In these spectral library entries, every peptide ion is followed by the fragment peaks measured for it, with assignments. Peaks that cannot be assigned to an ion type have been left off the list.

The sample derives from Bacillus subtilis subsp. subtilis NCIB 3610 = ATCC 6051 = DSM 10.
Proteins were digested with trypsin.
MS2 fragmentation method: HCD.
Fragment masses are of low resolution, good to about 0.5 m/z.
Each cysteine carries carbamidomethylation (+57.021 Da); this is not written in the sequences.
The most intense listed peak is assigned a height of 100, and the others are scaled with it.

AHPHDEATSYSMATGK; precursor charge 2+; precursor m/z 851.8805
204.2	13	y2
209.4	70	b2
305.2	19	y3
376.3	8	y4
507.2	8	y5
598.8	13	b11 2+
699.5	26	y13 2+
748.2	100	y14 2+
945.3	9	y9
Confidence: 0.99